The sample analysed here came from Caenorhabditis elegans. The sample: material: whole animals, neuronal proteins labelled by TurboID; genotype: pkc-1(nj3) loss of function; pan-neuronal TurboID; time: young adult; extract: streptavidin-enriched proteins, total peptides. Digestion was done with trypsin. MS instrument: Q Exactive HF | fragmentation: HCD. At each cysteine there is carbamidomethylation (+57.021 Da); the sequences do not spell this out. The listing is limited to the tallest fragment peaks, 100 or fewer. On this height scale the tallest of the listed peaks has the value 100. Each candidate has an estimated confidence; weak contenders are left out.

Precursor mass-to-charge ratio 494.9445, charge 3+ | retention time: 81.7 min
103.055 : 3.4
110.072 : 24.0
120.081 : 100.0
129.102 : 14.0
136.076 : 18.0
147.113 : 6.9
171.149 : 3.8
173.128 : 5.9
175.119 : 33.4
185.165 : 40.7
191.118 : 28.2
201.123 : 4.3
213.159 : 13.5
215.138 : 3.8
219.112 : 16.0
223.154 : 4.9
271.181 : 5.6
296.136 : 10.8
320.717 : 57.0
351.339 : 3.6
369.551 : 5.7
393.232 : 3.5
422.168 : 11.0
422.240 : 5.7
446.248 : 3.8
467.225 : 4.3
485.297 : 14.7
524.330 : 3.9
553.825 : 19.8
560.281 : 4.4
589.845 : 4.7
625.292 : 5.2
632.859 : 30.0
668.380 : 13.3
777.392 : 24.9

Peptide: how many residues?
13 residues in total.

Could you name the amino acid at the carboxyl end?
Arginine [R].

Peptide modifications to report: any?
No modification to report.

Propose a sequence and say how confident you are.
FASAHLTDVPLRR - 0.99

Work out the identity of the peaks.
120.081 → immonium F
320.717 → y5^2
175.119 → y1
632.859 → y11^2
191.118 → a2
110.072 → immonium H
553.825 → y9^2
219.112 → b2
485.297 → y8^2
668.380 → y12^2
296.136 → int(SAH)
422.240 → y11^3
271.181 → y4^2
467.225 → int(HLTD)
524.330 → y4-NH3
215.138 → int(LT)
393.232 → y10^3